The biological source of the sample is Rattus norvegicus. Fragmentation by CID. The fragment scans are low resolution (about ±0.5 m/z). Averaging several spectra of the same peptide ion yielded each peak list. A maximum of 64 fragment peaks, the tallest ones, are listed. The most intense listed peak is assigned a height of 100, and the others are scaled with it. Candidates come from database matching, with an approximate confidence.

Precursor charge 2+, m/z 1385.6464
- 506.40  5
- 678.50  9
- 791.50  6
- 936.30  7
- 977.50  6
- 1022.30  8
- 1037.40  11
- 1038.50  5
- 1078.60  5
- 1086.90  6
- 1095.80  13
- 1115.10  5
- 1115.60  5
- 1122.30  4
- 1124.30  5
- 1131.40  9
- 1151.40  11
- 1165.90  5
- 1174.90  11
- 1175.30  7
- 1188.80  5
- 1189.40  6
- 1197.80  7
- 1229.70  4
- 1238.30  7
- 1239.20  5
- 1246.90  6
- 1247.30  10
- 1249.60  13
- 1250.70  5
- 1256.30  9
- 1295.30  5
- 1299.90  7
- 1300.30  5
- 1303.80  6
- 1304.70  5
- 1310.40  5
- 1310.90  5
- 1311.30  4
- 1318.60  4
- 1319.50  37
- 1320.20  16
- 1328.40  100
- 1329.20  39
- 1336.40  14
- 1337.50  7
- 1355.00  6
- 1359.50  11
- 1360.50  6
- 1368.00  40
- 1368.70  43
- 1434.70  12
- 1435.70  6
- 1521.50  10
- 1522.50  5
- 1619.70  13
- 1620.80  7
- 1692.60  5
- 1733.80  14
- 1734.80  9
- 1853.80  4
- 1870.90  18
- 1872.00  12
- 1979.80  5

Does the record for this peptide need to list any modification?
Nope.

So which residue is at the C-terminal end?
K (lysine).

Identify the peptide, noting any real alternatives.
DGSYSAFGDHNGQGQGNTWLTAFVLK [99%]

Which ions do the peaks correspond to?
1328.40 (y25(2+)), 1319.50 (b13-NH3 or y25-H2O(2+)), 1870.90 (y17), 1733.80 (y16), 1336.40 (b13), 1095.80 (y20(2+)), 1619.70 (y15), 1249.60 (y11), 1434.70 (y13), 1872.00 (y17+i), 1174.90 (y22(2+)), 1151.40 (b11), 1037.40 (b10), 1521.50 (b15), 678.50 (y6), 1131.40 (y21(2+)), 1256.30 (y23(2+) or b24(2+)), 1734.80 (y16+i), 1022.30 (y19(2+)), 1620.80 (y15+i), 1337.50 (b13+i), 977.50 (y8), 1435.70 (y13+i), 791.50 (y7), 1078.60 (y9), 1250.70 (y11+i), 1038.50 (b10+i), 1979.80 (b19), 506.40 (y4), 1692.60 (b17), 1522.50 (b15+i), 1853.80 (y17-NH3)

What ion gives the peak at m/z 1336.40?
At m/z 1336.40: b13, corresponding to the first 13 residues (DGSYSAFGDHNGQ), charge 1+.